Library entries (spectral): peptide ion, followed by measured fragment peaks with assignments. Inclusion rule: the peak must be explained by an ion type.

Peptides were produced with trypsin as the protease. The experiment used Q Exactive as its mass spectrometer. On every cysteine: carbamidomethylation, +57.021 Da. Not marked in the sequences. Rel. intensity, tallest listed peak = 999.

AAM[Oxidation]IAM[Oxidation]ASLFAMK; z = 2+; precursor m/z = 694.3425
[
* 226.119[136] "b3-CH4SO"
* 261.128[89] "y2-NH3"
* 278.153[260] "y2"
* 290.118[999] "b3"
* 332.165[87] "y3-NH3"
* 349.190[336] "y3"
* 375.205[294] "y7-H2O++"
* 403.201[113] "b4"
* 496.259[371] "y4"
* 609.342[124] "y5"
* 696.379[149] "y6"
* 767.412[321] "y7"
* 850.446[132] "y8-CH4SO"
* 914.451[342] "y8"
* 921.491[561] "y9-CH4SO"
* 985.488[628] "y9"
* 1034.563[255] "y10-CH4SO"
* 1098.560[203] "y10"
]
Conf.: confident

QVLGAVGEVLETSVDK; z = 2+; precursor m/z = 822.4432
[
* 159.076[140] "internal GE-CO"
* 171.113[97] "internal LG"
* 187.071[84] "internal GE"
* 187.107[339] "internal SV"
* 200.140[999] "a2"
* 201.124[159] "internal EV-CO"
* 210.124[124] "b2-H2O"
* 228.134[639] "b2"
* 229.118[154] "internal EV"
* 242.151[105] "internal LGA"
* 262.141[128] "y2"
* 286.140[141] "internal VGE"
* 324.191[423] "b3-NH3"
* 381.215[631] "b4-NH3"
* 448.238[150] "y4"
* 452.252[111] "b5-NH3"
* 549.286[345] "y5"
* 551.323[128] "b6-NH3"
* 791.407[391] "y7"
* 813.435[211] "p-H2O++"
* 890.481[177] "y8"
* 1303.667[397] "y13"
* 1416.751[508] "y14"
]
Conf.: confident

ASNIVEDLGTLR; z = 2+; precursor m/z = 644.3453
[
* 175.119[138] "y1"
* 273.119[462] "b3"
* 446.270[165] "y4"
* 559.350[230] "y5"
* 803.425[576] "y7"
* 902.490[999] "y8"
]
Conf.: confident

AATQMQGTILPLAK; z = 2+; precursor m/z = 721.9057
[
* 115.087[84] "a2"
* 129.102[151] "y1-H2O"
* 143.082[153] "b2"
* 147.113[140] "y1"
* 212.102[113] "internal TQ-H2O"
* 226.117[101] "b3-H2O"
* 230.113[510] "internal TQ"
* 354.178[109] "b4-H2O"
* 428.287[999] "y4"
* 541.370[295] "y5"
* 812.525[429] "y8"
* 940.579[291] "y9"
* 1071.620[315] "y10"
]
Conf.: confident